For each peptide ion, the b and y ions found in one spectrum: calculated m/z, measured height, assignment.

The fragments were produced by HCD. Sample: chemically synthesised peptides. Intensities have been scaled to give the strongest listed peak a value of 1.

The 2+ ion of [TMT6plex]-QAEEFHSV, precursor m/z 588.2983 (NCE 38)
687.351 | 1.000 b4
834.419 | 0.930 b5
558.308 | 0.220 b3
486.243 | 0.200 b6^2
529.759 | 0.200 b7^2
342.177 | 0.140 y3
358.229 | 0.120 b1
429.266 | 0.100 b2
205.118 | 0.060 y2
118.086 | 0.020 y1
489.246 | 0.020 y4
818.368 | 0.010 y7

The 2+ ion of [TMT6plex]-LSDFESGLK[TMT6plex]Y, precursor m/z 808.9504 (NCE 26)
545.313 | 1.000 b3
718.414 | 1.000 b9^2
1072.588 | 0.667 y7
343.254 | 0.333 b1
796.477 | 0.333 y5

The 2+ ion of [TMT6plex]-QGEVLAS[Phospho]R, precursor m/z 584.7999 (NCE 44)
544.293 | 1.000 b3
643.361 | 0.660 b4
175.119 | 0.320 y1
358.229 | 0.260 b1
756.445 | 0.250 b5
415.250 | 0.130 b2
827.482 | 0.040 b6

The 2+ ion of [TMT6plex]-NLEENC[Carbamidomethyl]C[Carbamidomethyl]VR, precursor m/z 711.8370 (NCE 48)
344.213 | 1.000 b1
175.119 | 0.840 y1
586.340 | 0.690 b3
457.297 | 0.580 b2
715.382 | 0.450 b4
829.425 | 0.230 b5
274.187 | 0.200 y2
708.292 | 0.200 y5
434.218 | 0.150 y3
837.334 | 0.150 y6
594.249 | 0.100 y4
966.377 | 0.060 y7
1079.461 | 0.040 y8
989.456 | 0.030 b6
540.234 | 0.020 y8^2

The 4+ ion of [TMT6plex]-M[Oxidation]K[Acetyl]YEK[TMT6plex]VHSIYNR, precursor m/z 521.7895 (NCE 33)
652.341 | 1.000 y5
648.375 | 0.580 b6^2
598.841 | 0.470 b5^2
395.204 | 0.360 y6^2
565.309 | 0.340 y4
478.272 | 0.330 b7^3
452.225 | 0.300 y3
599.332 | 0.260 b10^3
789.400 | 0.260 y6
507.283 | 0.230 b8^3
175.119 | 0.160 y1
623.367 | 0.140 y8^2
547.311 | 0.110 b2
274.159 | 0.090 b2^2
399.563 | 0.090 b5^3
687.888 | 0.080 y9^2
415.914 | 0.070 y8^3
513.282 | 0.070 y10^3
716.905 | 0.070 b7^2
637.346 | 0.050 b11^3
355.691 | 0.040 b3^2
569.984 | 0.040 y11^3
710.374 | 0.040 b3
289.162 | 0.030 y2
420.212 | 0.030 b4^2
444.738 | 0.030 y7^2
458.928 | 0.030 y9^3
888.469 | 0.030 y7

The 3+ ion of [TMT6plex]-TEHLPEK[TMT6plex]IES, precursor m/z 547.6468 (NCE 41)
460.260 | 1.000 b2
597.319 | 0.540 b3
299.163 | 0.310 b3^2
931.530 | 0.150 y6
331.218 | 0.120 b1
705.434 | 0.060 y4
710.403 | 0.060 b4
834.477 | 0.040 y5
355.705 | 0.020 b4^2
466.269 | 0.020 y6^2

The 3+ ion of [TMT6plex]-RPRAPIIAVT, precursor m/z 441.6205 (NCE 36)
517.345 | 1.000 b7^2
460.803 | 0.790 b6^2
552.864 | 0.720 b8^2
120.066 | 0.270 y1
404.261 | 0.070 b5^2
920.599 | 0.060 b6
219.134 | 0.050 y2
386.271 | 0.040 b1
355.735 | 0.030 b4^2
1033.683 | 0.030 b7
1104.720 | 0.030 b8
320.216 | 0.020 b3^2
602.398 | 0.020 b9^2

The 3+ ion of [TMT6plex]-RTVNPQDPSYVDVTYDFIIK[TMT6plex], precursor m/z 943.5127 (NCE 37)
520.788 | 1.000 b7^2
376.276 | 0.450 y1
489.360 | 0.370 y2
801.410 | 0.270 b12^2
1040.569 | 0.270 b7
749.512 | 0.190 y4
602.444 | 0.160 y3
612.830 | 0.110 b9^2
864.539 | 0.110 y5
700.430 | 0.100 b4
694.362 | 0.080 b10^2
1027.603 | 0.080 y6
463.274 | 0.070 b6^2
1128.650 | 0.070 y7
743.896 | 0.050 b11^2
350.719 | 0.040 b4^2
850.944 | 0.040 b13^2
386.271 | 0.030 b1
586.387 | 0.030 b3
925.542 | 0.030 b6
1342.746 | 0.030 y9
399.245 | 0.020 b5^2
569.314 | 0.020 b8^2
901.468 | 0.020 b14^2
1227.719 | 0.020 y8
1601.812 | 0.020 b12
487.319 | 0.010 b2
671.876 | 0.010 y9^2
1387.717 | 0.010 b10

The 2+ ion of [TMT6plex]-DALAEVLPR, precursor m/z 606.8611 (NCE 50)
600.355 | 1.000 b4
529.318 | 0.940 b3
729.398 | 0.910 b5
345.197 | 0.800 b1
416.234 | 0.800 b2
272.172 | 0.540 y2
175.119 | 0.520 y1
484.324 | 0.210 y4
868.525 | 0.140 y8
385.256 | 0.100 y3
828.466 | 0.070 b6
684.404 | 0.060 y6
613.367 | 0.040 y5
797.488 | 0.030 y7

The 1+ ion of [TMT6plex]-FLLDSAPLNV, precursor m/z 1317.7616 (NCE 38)
718.434 | 1.000 b4
377.239 | 0.770 b1
490.323 | 0.610 b2
805.466 | 0.470 b5
603.407 | 0.230 b3
876.503 | 0.150 b6
232.129 | 0.070 y2
442.266 | 0.050 y4
973.556 | 0.020 b7
345.213 | 0.010 y3
1086.640 | 0.010 b8

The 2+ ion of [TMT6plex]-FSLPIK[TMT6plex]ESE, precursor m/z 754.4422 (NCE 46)
464.271 | 1.000 b2
377.239 | 0.590 b1
577.355 | 0.570 b3
931.530 | 0.410 y6
721.393 | 0.270 y4
674.407 | 0.120 b4
787.492 | 0.090 b5
834.477 | 0.070 y5
1044.614 | 0.050 y7

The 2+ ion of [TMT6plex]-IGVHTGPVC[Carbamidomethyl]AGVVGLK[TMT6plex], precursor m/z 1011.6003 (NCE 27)
546.381 | 1.000 y3
1285.750 | 0.990 y11
499.344 | 0.960 b3
636.403 | 0.940 b4
376.276 | 0.820 y1
1386.798 | 0.680 y12
737.451 | 0.600 b5
645.450 | 0.560 y4
1228.729 | 0.510 y10
400.276 | 0.430 b2
1523.857 | 0.430 y13
801.540 | 0.410 y6
794.472 | 0.380 b6
1032.607 | 0.370 y8
762.432 | 0.340 y13^2
1377.751 | 0.320 b12
1476.819 | 0.320 b13
840.477 | 0.300 y15^2
343.254 | 0.270 b1
489.360 | 0.210 y2
639.845 | 0.210 b11^2
872.577 | 0.210 y7
990.593 | 0.200 b8
689.379 | 0.190 b12^2
1221.661 | 0.180 b10
1646.925 | 0.160 b15
1679.946 | 0.160 y15
1278.683 | 0.150 b11
1150.624 | 0.110 b9
1533.841 | 0.110 b14
744.518 | 0.090 y5
767.424 | 0.070 b14^2
738.913 | 0.060 b13^2
1131.676 | 0.050 y9
575.816 | 0.040 b9^2
611.334 | 0.040 b10^2
811.966 | 0.040 y14^2
891.525 | 0.030 b7
1622.925 | 0.030 y14

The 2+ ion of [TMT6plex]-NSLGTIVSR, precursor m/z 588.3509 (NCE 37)
702.398 | 1.000 b5
815.482 | 0.640 b6
175.119 | 0.510 y1
832.489 | 0.320 y8
601.351 | 0.290 b4
632.373 | 0.260 y6
431.245 | 0.250 b2
914.551 | 0.240 b7
344.213 | 0.220 b1
1001.583 | 0.210 b8
544.329 | 0.200 b3
745.457 | 0.150 y7
262.151 | 0.090 y2
361.219 | 0.070 y3
474.303 | 0.050 y4
575.351 | 0.040 y5

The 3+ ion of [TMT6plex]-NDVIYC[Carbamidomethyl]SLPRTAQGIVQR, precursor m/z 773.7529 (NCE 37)
459.240 | 1.000 b2
671.393 | 1.000 b4
175.119 | 0.900 y1
931.009 | 0.900 y16^2
902.964 | 0.850 b14^2
558.308 | 0.650 b3
959.506 | 0.550 b15^2
834.456 | 0.350 b5
743.401 | 0.300 y13^2
872.495 | 0.300 y8
881.475 | 0.300 y15^2
1073.070 | 0.300 b17^2
344.213 | 0.250 b1
563.328 | 0.200 y10^2
572.352 | 0.200 y5
771.447 | 0.200 y7
824.933 | 0.200 y14^2
988.523 | 0.200 y17^2
1009.041 | 0.200 b16^2
663.386 | 0.150 y12^2
700.410 | 0.150 y6
724.382 | 0.150 b10^2
994.487 | 0.150 b6
303.178 | 0.100 y2
402.246 | 0.100 y3
619.870 | 0.100 y11^2
810.424 | 0.100 b12^2
874.454 | 0.100 b13^2
1194.603 | 0.100 b8